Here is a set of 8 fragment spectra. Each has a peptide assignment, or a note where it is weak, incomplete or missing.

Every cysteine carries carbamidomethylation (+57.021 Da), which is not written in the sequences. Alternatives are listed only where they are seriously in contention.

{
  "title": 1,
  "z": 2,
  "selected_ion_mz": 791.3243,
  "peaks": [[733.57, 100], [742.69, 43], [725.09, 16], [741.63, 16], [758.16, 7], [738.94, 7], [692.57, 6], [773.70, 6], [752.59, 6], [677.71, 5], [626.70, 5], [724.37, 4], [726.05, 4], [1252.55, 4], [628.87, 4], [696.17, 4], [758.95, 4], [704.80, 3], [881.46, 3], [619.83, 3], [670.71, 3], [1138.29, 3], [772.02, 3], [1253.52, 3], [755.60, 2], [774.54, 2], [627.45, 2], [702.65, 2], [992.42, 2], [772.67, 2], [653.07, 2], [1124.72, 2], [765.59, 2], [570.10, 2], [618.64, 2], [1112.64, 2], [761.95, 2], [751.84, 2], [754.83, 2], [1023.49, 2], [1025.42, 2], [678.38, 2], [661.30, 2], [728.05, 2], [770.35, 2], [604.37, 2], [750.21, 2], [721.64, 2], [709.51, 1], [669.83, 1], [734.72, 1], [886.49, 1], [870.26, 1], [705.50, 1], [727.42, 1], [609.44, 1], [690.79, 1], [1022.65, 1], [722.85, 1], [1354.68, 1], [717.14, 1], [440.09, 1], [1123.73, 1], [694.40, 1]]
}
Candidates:
1. NLSEDHGKEIES(ph)SG | 65%
2. NLSEDHGKEIESS(ph)G | 30%
Positional isomers that this scan does not fully resolve.
Peak assignments, taking the likeliest candidate: 1138.29 [y10], 677.71 [y12(2+)], 696.17 [b6], 881.46 [b8], 1252.55 [b11], 628.87 [y12-H3PO4(2+)], 992.42 [b9-H2O], 704.80 [b13-H3PO4(2+)], 725.09 [y13-H2O(2+) or a7], 742.69 [parent-H3PO4(2+)], 1253.52 [b11 iso1]

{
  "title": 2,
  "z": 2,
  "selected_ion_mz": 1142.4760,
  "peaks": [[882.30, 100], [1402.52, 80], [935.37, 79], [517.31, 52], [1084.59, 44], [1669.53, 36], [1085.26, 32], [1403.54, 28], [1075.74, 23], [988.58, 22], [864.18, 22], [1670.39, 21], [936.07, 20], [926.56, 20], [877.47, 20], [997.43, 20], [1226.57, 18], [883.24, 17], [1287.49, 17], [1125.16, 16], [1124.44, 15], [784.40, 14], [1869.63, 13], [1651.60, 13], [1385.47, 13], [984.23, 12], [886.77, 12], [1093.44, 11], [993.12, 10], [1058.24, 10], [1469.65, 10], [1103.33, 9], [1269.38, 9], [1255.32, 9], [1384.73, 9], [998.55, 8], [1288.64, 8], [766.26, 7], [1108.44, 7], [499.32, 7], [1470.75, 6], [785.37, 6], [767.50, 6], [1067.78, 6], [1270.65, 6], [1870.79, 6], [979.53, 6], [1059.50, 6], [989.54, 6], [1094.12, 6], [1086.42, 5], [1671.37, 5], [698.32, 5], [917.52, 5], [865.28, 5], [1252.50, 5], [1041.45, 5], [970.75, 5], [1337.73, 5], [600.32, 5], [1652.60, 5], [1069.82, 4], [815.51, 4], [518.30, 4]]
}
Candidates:
1. VSIDPSSENETQDPST(ph)PGESK | 75%
2. VSIDPSSENETQDPS(ph)TPGESK | 20%
3. VSIDPSSENETQDPSTPGES(ph)K | 5%
Positional isomers that this scan does not fully resolve.
Peak assignments, taking the likeliest candidate: 517.31 [y5], 698.32 [y6], 882.30 [y8], 997.43 [y9], 1125.16 [y10], 1226.57 [y11], 1469.65 [y13], 1869.63 [y17], 935.37 [y17(2+)], 993.12 [y18(2+)], 815.51 [b8], 1058.24 [b10], 1287.49 [b12], 1402.52 [b13], 499.32 [y5-H2O], 600.32 [y6-H3PO4], 784.40 [y8-H3PO4], 864.18 [y8-H2O], 1108.44 [y10-NH3], 926.56 [y17-H2O(2+)], 1041.45 [b10-NH3], 1269.38 [b12-H2O], 1270.65 [b12-NH3], 1384.73 [b13-H2O], 1385.47 [b13-NH3], 1669.53 [b16-H3PO4], 886.77 [y16(2+) or y17-H3PO4(2+)], 518.30 [y5 iso1], 883.24 [y8 iso1], 998.55 [y9 iso1], 1288.64 [b12 iso1], 1403.54 [b13 iso1], 1470.75 [y13 iso1], 1670.39 [b16-H3PO4 iso1], 1870.79 [y17 iso1]

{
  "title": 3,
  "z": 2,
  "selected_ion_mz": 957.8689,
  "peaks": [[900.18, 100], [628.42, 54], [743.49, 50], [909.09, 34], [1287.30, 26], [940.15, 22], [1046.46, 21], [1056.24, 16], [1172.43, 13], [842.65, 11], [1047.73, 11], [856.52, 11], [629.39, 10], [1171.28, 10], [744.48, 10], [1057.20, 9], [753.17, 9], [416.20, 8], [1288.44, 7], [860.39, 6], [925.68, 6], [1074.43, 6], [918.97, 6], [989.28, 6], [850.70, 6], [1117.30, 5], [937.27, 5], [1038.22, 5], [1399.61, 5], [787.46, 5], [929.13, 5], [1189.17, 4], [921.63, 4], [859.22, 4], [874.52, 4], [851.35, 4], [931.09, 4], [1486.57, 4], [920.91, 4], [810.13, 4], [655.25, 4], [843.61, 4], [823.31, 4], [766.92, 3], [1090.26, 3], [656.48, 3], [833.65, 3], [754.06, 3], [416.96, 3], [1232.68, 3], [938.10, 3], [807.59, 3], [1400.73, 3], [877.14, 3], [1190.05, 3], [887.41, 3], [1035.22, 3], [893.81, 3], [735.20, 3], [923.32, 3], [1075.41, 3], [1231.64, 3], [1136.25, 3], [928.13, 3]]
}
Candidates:
1. S(ph)SSSSS(ph)WGFVDPDLQR | 55%
2. S(ph)SSSS(ph)SWGFVDPDLQR | 15%
3. SS(ph)SSSS(ph)WGFVDPDLQR | 10%
4. SSS(ph)SSS(ph)WGFVDPDLQR | 5%
5. something unlisted | 15%
Positional isomers that this scan does not fully resolve.
Peak assignments, taking the likeliest candidate: 416.20 [y3], 628.42 [y5], 743.49 [y6], 842.65 [y7], 1046.46 [y9], 1232.68 [y10], 1399.61 [y11], 1486.57 [y12], 787.46 [y13(2+)], 874.52 [y15(2+)], 1172.43 [b10], 1287.30 [b11], 851.35 [b7-H2O], 1074.43 [b10-H3PO4], 655.25 [a6], 909.09 [parent-H3PO4(2+)], 629.39 [y5 iso1], 744.48 [y6 iso1], 843.61 [y7 iso1], 1075.41 [b10-H3PO4 iso1], 1288.44 [b11 iso1], 1400.73 [y11 iso1]

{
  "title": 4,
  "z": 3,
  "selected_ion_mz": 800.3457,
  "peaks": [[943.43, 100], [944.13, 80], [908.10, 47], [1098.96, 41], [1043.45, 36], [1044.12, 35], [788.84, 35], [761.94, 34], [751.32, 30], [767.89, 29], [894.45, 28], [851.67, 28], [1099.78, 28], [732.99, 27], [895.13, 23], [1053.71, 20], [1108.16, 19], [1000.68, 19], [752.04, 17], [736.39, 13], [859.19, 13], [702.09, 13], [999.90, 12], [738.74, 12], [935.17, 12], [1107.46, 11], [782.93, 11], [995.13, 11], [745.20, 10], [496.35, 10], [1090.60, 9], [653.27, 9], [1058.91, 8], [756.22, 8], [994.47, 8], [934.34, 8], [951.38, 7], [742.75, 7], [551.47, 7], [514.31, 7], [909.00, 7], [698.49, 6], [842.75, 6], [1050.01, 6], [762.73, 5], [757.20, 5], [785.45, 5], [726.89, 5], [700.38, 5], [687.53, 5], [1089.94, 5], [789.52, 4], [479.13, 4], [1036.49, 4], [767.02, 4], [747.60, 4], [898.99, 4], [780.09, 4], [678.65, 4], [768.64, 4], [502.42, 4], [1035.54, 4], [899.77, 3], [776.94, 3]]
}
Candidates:
1. GQQSIAIDDSNTS(ph)GHENRDFK | 50%
2. GQQSIAIDDS(ph)NTSGHENRDFK | 35%
3. GQQSIAIDDSNT(ph)SGHENRDFK | 15%
Positional isomers that this scan does not fully resolve.
Peak assignments, taking the likeliest candidate: 736.39 [y12(2+)], 851.67 [y14(2+)], 908.10 [y15(2+)], 943.43 [y16(2+)], 999.90 [y17(2+)], 1043.45 [y18(2+)], 1107.46 [y19(2+)], 514.31 [b5], 698.49 [b7], 1053.71 [b19(2+)], 687.53 [y12-H3PO4(2+)], 894.45 [y16-H3PO4(2+)], 994.47 [y18-H3PO4(2+)], 496.35 [b5-H2O], 747.60 [b15-H3PO4(2+)], 767.89 [parent-H3PO4(3+)]

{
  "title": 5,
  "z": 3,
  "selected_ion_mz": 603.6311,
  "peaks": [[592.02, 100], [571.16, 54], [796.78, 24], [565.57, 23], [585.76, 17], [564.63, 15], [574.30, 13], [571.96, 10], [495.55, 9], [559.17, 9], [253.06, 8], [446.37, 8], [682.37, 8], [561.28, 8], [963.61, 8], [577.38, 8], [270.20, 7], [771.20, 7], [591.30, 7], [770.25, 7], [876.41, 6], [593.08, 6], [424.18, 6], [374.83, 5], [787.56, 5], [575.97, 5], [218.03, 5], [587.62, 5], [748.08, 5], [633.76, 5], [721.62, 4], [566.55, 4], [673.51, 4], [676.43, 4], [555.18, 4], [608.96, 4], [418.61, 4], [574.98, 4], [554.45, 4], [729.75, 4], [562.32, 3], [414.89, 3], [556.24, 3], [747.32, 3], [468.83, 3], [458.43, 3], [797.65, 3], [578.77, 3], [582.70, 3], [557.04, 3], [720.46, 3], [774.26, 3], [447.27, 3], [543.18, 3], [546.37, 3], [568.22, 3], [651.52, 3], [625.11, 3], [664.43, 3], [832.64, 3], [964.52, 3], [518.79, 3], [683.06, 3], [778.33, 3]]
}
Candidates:
1. LRPKS(ph)PSSSLDDVEAK | 95%
Peak assignments: 446.37 [y4], 561.28 [y5], 676.43 [y6], 876.41 [y8], 963.61 [y9], 574.30 [y11(2+)], 270.20 [b2], 495.55 [b4], 796.78 [b14(2+)], 565.57 [y11-H2O(2+)], 253.06 [b2-NH3], 374.83 [b7-H3PO4(2+)], 559.17 [b10-NH3(2+)], 575.97 [b11-H3PO4(2+)], 571.16 [parent-H3PO4(3+)], 447.27 [y4 iso1], 562.32 [y5 iso1], 964.52 [y9 iso1]

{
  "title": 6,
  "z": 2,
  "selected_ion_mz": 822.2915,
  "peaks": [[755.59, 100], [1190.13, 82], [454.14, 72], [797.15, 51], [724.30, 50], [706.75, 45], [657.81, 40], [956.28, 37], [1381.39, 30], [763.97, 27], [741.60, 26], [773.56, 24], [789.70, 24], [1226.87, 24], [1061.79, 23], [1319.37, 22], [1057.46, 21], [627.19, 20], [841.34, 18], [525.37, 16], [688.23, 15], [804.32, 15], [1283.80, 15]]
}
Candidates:
1. GLLGLAYDS(ph)S(ph)DEED | 90%
Peak assignments: 841.34 [y6], 956.28 [y7], 1190.13 [y9], 454.14 [b5], 525.37 [b6], 688.23 [b7], 1381.39 [b12], 773.56 [parent-H3PO4(2+)]

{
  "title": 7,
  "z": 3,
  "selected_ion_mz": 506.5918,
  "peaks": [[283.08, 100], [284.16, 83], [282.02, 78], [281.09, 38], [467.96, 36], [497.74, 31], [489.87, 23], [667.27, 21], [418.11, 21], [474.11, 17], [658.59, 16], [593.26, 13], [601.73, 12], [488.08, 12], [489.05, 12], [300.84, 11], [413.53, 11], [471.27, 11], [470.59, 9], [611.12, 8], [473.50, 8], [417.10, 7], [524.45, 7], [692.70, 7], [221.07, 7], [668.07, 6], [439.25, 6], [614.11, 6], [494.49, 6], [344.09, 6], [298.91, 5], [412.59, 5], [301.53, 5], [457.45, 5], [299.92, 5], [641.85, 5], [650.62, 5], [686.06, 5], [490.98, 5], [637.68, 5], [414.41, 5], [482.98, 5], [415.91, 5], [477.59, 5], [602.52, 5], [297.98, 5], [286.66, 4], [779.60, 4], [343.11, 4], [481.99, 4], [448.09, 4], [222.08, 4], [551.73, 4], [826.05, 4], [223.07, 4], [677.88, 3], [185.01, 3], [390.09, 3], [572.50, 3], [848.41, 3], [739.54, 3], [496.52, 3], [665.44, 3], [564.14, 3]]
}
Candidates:
1. LALPEPASS(ph)PTVQK | 80%
2. LALPEPAS(ph)SPTVQK | 5%
Positional isomers that this scan does not fully resolve.
Peak assignments, taking the likeliest candidate: 413.53 [y7(2+)], 497.74 [y9(2+)], 611.12 [y11(2+)], 667.27 [y12(2+)], 185.01 [b2], 601.73 [y11-H2O(2+)], 658.59 [y12-H2O(2+)], 848.41 [b9-H3PO4]

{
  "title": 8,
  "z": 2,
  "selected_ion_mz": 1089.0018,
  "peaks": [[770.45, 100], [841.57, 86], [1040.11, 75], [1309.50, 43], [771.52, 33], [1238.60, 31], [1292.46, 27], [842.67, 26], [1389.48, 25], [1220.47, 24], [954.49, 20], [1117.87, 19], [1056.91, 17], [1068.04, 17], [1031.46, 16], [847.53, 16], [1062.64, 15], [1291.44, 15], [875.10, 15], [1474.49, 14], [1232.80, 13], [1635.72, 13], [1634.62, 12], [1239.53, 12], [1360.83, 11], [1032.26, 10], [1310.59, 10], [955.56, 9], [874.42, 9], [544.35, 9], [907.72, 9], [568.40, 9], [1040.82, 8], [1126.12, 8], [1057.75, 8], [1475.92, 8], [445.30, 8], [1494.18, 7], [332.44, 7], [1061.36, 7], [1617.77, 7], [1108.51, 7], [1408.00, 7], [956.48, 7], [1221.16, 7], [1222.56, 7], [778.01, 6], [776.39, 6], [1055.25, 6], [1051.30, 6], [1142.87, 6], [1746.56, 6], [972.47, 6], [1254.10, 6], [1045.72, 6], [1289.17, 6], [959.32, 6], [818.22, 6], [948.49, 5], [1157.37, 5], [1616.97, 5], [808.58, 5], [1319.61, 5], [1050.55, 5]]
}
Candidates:
1. T(ph)FTICGNADYLAPEIVQGK | 80%
2. TFT(ph)ICGNADYLAPEIVQGK | 20%
Positional isomers that this scan does not fully resolve.
Peak assignments, taking the likeliest candidate: 544.35 [y5], 770.45 [y7], 841.57 [y8], 954.49 [y9], 1117.87 [y10], 1232.80 [y11], 1474.49 [y14], 1634.62 [y15], 818.22 [y15(2+)], 874.42 [b7], 1746.56 [b15], 1616.97 [y15-H2O], 1617.77 [y15-NH3], 445.30 [b4-H3PO4], 776.39 [b7-H3PO4], 847.53 [b8-H3PO4], 1238.60 [b11-H3PO4], 1319.61 [b11-NH3], 1309.50 [b12-H3PO4], 1389.48 [b12-H2O], 1040.11 [parent-H3PO4(2+)], 771.52 [y7 iso1], 842.67 [y8 iso1], 955.56 [y9 iso1], 1239.53 [b11-H3PO4 iso1], 1310.59 [b12-H3PO4 iso1], 1635.72 [y15 iso1]

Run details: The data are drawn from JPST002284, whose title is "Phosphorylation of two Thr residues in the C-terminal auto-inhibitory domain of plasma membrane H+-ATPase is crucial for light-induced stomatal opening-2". The sample analysed here came from Arabidopsis thaliana. Phosphoproteome analysis of Arabidopsis guard cell protoplasts from wild type and phot1-5 phot2-1 mutant, kept under red light with or without a blue light pulse. The aim is to find which H+-ATPase sites are phosphorylated in response to blue light in a phototropin-dependent way. Peptides were produced with trypsin as the protease. Measurements were performed with LTQ Orbitrap as the instrument. Fragment masses are of low resolution, good to about 0.5 m/z.